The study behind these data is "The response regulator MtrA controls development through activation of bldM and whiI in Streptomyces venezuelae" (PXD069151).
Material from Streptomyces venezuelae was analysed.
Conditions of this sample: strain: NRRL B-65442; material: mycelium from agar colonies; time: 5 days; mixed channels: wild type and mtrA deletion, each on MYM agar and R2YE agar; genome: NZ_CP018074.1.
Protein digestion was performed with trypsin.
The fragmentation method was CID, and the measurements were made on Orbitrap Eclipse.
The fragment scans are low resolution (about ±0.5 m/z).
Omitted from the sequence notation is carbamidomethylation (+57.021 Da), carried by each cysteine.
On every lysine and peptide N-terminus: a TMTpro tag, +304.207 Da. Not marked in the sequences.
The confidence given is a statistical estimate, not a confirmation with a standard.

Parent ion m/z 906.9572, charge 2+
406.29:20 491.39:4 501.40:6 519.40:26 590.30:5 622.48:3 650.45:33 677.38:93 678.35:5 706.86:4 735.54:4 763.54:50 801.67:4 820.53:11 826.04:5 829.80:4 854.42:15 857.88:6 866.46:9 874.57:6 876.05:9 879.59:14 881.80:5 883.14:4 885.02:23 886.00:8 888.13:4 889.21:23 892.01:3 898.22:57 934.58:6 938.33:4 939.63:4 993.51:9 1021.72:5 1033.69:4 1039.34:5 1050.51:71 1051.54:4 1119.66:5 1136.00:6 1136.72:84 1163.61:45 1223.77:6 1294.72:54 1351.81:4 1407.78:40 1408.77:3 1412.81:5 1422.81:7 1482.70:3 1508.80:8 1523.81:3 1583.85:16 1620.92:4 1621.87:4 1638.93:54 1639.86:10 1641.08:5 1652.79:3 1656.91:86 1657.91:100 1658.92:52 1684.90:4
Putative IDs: {"TLMIGNSDSAGATDR": 0.99}
PTMs: only the fixed ones | Elemental formula: C67[13C]7H126N20[15N]2O28S | Calculated mass: 1811.9008 Da | Mass error: -0.5 ppm | Intensity explained: 63% | Bond coverage: 12 of 14 | From protein: Pectate lyase (DEJ46_05160, A0A5P2ANV5) | Protein positions: 276-290 | Order taken from the database: L2-M3, A10-G11
Annotation: b1 at 406.29, a2 at 491.39, b2 or y5 at 519.40, y6 at 590.30, a3 at 622.48, b3 at 650.45, y7 at 677.38, y7 13C at 678.35, a4 at 735.54, b4 at 763.54, b5 at 820.53, y9 at 879.59, precursor-H2O^2 at 898.22, b6 at 934.58, y10 at 993.51, b7 at 1021.72, y11 at 1050.51, y11 13C at 1051.54, b8-NH3 at 1119.66, b8 at 1136.72, y12 at 1163.61, b9 at 1223.77, y13 or b10 at 1294.72, b11 at 1351.81, y14 at 1407.78, y14 13C at 1408.77, b12 at 1422.81, b13 at 1523.81, b14-H2O at 1620.92, b14 at 1638.93, b14 13C at 1639.86